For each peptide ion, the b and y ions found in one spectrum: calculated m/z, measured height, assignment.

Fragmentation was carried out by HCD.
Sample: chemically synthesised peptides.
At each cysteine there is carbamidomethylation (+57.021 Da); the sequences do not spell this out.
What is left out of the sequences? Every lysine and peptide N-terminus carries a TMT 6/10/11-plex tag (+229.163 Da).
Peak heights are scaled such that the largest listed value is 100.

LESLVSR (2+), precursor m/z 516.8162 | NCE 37
x = 175.119 int = 100 assignment = y1,
x = 262.151 int = 8 assignment = y2,
x = 343.254 int = 20 assignment = b1,
x = 361.219 int = 3 assignment = y3,
x = 472.297 int = 18 assignment = b2,
x = 474.303 int = 3 assignment = y4,
x = 559.329 int = 44 assignment = b3,
x = 561.336 int = 30 assignment = y5,
x = 672.413 int = 95 assignment = b4,
x = 690.378 int = 31 assignment = y6,
x = 771.481 int = 36 assignment = b5

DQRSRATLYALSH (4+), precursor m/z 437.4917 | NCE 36
x = 156.077 int = 72 assignment = y1,
x = 243.109 int = 20 assignment = y2,
x = 345.197 int = 100 assignment = b1,
x = 356.193 int = 4 assignment = y3,
x = 386.558 int = 3 assignment = b8³⁺,
x = 427.230 int = 6 assignment = y4,
x = 440.912 int = 10 assignment = b9³⁺,
x = 464.591 int = 12 assignment = b10³⁺,
x = 468.257 int = 17 assignment = y12³⁺,
x = 472.267 int = 1 assignment = b6²⁺,
x = 502.286 int = 4 assignment = b11³⁺,
x = 516.285 int = 2 assignment = y9²⁺,
x = 522.791 int = 3 assignment = b7²⁺,
x = 531.297 int = 4 assignment = b12³⁺,
x = 579.333 int = 7 assignment = b8²⁺,
x = 590.293 int = 3 assignment = y5,
x = 660.865 int = 21 assignment = b9²⁺,
x = 696.383 int = 18 assignment = b10²⁺,
x = 752.925 int = 3 assignment = b11²⁺,
x = 796.441 int = 3 assignment = b12²⁺

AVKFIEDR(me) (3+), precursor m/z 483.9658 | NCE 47
x = 189.135 int = 100 assignment = y1,
x = 301.207 int = 32 assignment = b1,
x = 304.162 int = 36 assignment = y2,
x = 379.270 int = 20 assignment = b3²⁺,
x = 400.276 int = 18 assignment = b2,
x = 433.204 int = 4 assignment = y3,
x = 452.805 int = 12 assignment = b4²⁺,
x = 509.347 int = 2 assignment = b5²⁺,
x = 525.811 int = 2 assignment = y6²⁺,
x = 546.288 int = 4 assignment = y4,
x = 575.345 int = 2 assignment = y7²⁺,
x = 631.381 int = 2 assignment = b7²⁺,
x = 693.357 int = 6 assignment = y5

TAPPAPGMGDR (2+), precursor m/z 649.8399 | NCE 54
x = 175.119 int = 84 assignment = y1,
x = 290.146 int = 4 assignment = y2,
x = 316.645 int = 3 assignment = y6²⁺,
x = 331.218 int = 100 assignment = b1,
x = 347.167 int = 5 assignment = y3,
x = 402.255 int = 82 assignment = b2,
x = 478.208 int = 4 assignment = y4,
x = 499.308 int = 9 assignment = b3,
x = 535.229 int = 7 assignment = y5,
x = 596.361 int = 1 assignment = b4,
x = 632.282 int = 17 assignment = y6,
x = 667.398 int = 5 assignment = b5,
x = 703.319 int = 4 assignment = y7,
x = 800.372 int = 8 assignment = y8,
x = 897.425 int = 5 assignment = y9

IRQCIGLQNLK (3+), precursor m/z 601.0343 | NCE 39
x = 250.181 int = 8 assignment = b2²⁺,
x = 302.205 int = 1 assignment = y3²⁺,
x = 314.211 int = 19 assignment = b3²⁺,
x = 343.254 int = 10 assignment = b1,
x = 376.276 int = 100 assignment = y1,
x = 394.226 int = 22 assignment = b4²⁺,
x = 450.768 int = 8 assignment = b5²⁺,
x = 479.279 int = 53 assignment = b6²⁺,
x = 489.360 int = 48 assignment = y2,
x = 499.355 int = 12 assignment = b2,
x = 535.821 int = 28 assignment = b7²⁺,
x = 599.850 int = 54 assignment = b8²⁺,
x = 603.403 int = 70 assignment = y3,
x = 627.414 int = 5 assignment = b3,
x = 656.872 int = 50 assignment = b9²⁺,
x = 713.414 int = 14 assignment = b10²⁺,
x = 729.924 int = 5 assignment = y10²⁺,
x = 731.461 int = 29 assignment = y4,
x = 787.445 int = 6 assignment = b4,
x = 844.545 int = 5 assignment = y5,
x = 900.529 int = 2 assignment = b5,
x = 901.567 int = 15 assignment = y6,
x = 957.550 int = 15 assignment = b6,
x = 1014.651 int = 3 assignment = y7,
x = 1070.634 int = 10 assignment = b7,
x = 1198.693 int = 5 assignment = b8,
x = 1312.736 int = 4 assignment = b9

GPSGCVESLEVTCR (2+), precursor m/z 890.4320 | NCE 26
x = 175.119 int = 63 assignment = y1,
x = 287.192 int = 97 assignment = b1,
x = 335.150 int = 16 assignment = y2,
x = 384.244 int = 6 assignment = b2,
x = 432.716 int = 3 assignment = y7²⁺,
x = 436.197 int = 32 assignment = y3,
x = 471.276 int = 27 assignment = b3,
x = 528.298 int = 17 assignment = b4,
x = 535.266 int = 98 assignment = y4,
x = 664.308 int = 22 assignment = y5,
x = 688.329 int = 26 assignment = b5,
x = 747.340 int = 32 assignment = y13²⁺,
x = 777.392 int = 11 assignment = y6,
x = 787.397 int = 36 assignment = b6,
x = 864.424 int = 96 assignment = y7,
x = 916.440 int = 95 assignment = b7,
x = 993.467 int = 26 assignment = y8,
x = 1003.472 int = 33 assignment = b8,
x = 1092.535 int = 20 assignment = y9,
x = 1116.556 int = 33 assignment = b9,
x = 1245.598 int = 100 assignment = b10,
x = 1252.566 int = 13 assignment = y10,
x = 1309.588 int = 21 assignment = y11,
x = 1344.667 int = 59 assignment = b11,
x = 1396.620 int = 10 assignment = y12,
x = 1445.714 int = 21 assignment = b12,
x = 1493.672 int = 61 assignment = y13,
x = 1605.745 int = 19 assignment = b13

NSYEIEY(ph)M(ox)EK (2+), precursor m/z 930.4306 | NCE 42
x = 344.213 int = 69 assignment = b1,
x = 376.276 int = 65 assignment = y1,
x = 431.245 int = 61 assignment = b2,
x = 505.318 int = 25 assignment = y2,
x = 594.308 int = 39 assignment = b3,
x = 723.351 int = 100 assignment = b4,
x = 836.435 int = 32 assignment = b5,
x = 965.478 int = 30 assignment = b6,
x = 1208.507 int = 3 assignment = b7